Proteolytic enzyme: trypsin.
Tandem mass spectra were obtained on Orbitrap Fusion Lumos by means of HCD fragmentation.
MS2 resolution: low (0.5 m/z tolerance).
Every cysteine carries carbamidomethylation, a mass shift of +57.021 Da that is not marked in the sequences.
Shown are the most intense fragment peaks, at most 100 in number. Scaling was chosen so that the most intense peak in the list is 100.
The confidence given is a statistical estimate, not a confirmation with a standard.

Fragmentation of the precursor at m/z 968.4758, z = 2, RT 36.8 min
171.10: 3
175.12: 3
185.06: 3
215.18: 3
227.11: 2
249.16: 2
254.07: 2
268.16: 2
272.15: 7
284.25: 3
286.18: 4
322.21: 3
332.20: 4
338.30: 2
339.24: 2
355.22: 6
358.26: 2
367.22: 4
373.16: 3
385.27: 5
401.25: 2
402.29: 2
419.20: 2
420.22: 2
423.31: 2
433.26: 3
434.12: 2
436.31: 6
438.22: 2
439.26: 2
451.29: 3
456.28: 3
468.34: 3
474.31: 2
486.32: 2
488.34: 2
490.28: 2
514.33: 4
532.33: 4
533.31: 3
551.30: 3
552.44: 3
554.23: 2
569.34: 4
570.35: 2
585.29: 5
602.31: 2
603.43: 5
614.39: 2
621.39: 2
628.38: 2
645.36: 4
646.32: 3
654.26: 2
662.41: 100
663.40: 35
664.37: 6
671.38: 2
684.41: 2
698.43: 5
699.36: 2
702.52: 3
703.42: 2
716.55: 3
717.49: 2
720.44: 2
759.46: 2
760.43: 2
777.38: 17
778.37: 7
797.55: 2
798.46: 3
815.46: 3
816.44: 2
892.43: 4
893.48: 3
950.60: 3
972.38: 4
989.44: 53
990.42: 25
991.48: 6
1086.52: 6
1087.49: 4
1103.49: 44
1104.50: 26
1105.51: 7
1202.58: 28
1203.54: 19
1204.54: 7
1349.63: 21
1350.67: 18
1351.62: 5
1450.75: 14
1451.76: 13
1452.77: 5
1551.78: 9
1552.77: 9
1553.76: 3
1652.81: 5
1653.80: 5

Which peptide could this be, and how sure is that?
LGITTTFVNPDDPENFR
Confidence in the match: 0.99

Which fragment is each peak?
b2 (171.10), y1 (175.12), b3 (284.25), y2 (322.21), b4-18 (367.22), b4 (385.27), y3-17 (419.20), y3 (436.31), b5-18 (468.34), b5 (486.32), b6-18 (569.34), y5-17 (645.36), y5 (662.41), y5 M+1 (663.40), b7-18 (716.55), b7-18 M+1 (717.49), y6-17 (760.43), y6 (777.38), y6 M+1 (778.37), b8-18 (815.46), y7 (892.43), y7 M+1 (893.48), y8-17 (972.38), y8 (989.44), y8 M+1 (990.42), y9-17 (1086.52), y9-17 M+1 (1087.49), y9 (1103.49), y9 M+1 (1104.50), y10 (1202.58), y10 M+1 (1203.54), y11 (1349.63), y11 M+1 (1350.67), y12 (1450.75), y12 M+1 (1451.76), y13 (1551.78), y13 M+1 (1552.77), y14 (1652.81), y14 M+1 (1653.80)

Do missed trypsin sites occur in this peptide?
The peptide contains none.

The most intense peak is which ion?
The ion y5 accounts for m/z 662.41: the last 5 residues (PENFR), charge 1+.

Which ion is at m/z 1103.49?
m/z 1103.49 represents y9, namely the last 9 residues (NPDDPENFR), charge 1+.

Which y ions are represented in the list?
y1, y2, y3, y5, y6, y7, y8, y9, y10, y11, y12, y13 and y14.